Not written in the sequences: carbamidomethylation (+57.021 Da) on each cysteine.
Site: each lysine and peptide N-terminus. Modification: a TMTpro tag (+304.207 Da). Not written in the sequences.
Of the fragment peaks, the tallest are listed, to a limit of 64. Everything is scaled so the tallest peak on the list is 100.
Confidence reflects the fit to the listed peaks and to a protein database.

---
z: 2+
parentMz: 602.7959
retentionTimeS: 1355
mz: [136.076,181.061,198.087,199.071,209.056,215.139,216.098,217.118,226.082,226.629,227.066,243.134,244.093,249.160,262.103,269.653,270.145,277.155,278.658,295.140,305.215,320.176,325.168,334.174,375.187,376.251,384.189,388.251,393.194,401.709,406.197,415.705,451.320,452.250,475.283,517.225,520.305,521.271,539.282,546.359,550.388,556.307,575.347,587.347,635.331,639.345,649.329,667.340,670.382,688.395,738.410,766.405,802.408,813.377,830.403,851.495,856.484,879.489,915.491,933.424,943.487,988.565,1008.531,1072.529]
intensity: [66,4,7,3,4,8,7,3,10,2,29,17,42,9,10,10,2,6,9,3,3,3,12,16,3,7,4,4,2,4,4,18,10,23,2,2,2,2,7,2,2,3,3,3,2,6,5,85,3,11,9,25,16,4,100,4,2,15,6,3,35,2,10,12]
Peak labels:
262.103 y2 +EN
375.187 y3 +L
452.250 b1 +M[Oxidation]
539.282 b2 +S
667.340 b3 +Q
830.403 b4 +Y
943.487 b5 +L
1072.529 b6 +E
244.093 y2-18
475.283 b2-64
521.271 b2-18
649.329 b3-18
766.405 b4-64
813.377 b4-17
879.489 b5-64
1008.531 b6-64
639.345 a3
802.408 a4
915.491 a5
198.087 int SQ-18
215.139 int LE-28
216.098 int SQ
243.134 int LE
249.160 int YL-28
277.155 int YL
406.197 int YLE
136.076 imm. Y
305.215 cleaved tag
Match: M[Oxidation]SQYLEN
Estimated confidence: near certain, 99%
Calculated mass: 1203.5766 Da | Mass error: +0.5 ppm | Matched intensity: 71% | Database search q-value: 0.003 | Precursor neutral mass: 1203.577 Da | Cleavage: one end was not made by the enzyme | Order taken from the database: none

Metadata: Sample source (organism): Mus musculus. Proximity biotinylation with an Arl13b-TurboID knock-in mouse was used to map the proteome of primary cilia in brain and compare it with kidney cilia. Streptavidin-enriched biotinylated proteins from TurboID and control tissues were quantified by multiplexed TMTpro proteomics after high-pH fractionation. Digestion protease: trypsin. How were the ions fragmented? By HCD.